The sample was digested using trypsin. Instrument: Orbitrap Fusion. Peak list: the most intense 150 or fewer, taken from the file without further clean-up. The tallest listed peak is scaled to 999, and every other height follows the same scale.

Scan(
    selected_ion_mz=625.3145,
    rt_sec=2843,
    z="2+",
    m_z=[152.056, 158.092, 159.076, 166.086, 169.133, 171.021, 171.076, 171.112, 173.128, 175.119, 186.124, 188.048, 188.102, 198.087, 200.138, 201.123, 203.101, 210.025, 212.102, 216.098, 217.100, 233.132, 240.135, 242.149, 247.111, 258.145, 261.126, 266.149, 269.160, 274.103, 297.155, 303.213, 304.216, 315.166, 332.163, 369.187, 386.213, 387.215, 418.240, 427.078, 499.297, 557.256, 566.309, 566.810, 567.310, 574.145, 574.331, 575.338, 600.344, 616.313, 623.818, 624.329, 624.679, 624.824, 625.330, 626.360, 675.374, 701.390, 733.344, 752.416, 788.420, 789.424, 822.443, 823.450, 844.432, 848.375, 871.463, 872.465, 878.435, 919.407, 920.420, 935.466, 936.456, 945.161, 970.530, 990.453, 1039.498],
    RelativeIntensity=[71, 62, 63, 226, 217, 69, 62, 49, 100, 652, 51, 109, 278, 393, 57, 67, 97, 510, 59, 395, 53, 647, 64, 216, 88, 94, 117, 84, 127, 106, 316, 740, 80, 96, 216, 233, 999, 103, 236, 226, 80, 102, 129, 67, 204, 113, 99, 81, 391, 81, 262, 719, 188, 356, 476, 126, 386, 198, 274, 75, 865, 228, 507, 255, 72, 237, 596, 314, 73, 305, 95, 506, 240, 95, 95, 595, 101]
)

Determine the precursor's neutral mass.
1248.614 Da, i.e. (m/z − 1.00728) × 2.

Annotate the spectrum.
ion	m/z
y1 +R	175.119
y4 +PGG	386.213
y5 +L	499.297
y6 +T	600.344
y7 +T	701.390
y8 +S	788.420
y9 +M(+15.99)	935.466
b2 +NT	216.098
b3 +V	315.166
y1-NH3	158.092
y4-NH3	369.187
y9-CH4SO	871.463
y10-CH4SO	970.530
b2-H2O	198.087
b3-H2O	297.155
a2	188.102
precursor-H2O++	616.313
internal PGG	212.102
b2 13C	217.100
y4 13C	387.215
y8 13C	789.424
y9-CH4SO 13C	872.465

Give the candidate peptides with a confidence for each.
{"NTVM(+15.99)STTLPGGR": "99%"}
Another precursor seems to contribute: M(+15.99)IAADAEDAATR, 2+, precursor 625.79. Ions: b2 261.126, b3 332.163, y4 418.240, y7 733.344, y8 848.375, y9 919.407, y10 990.453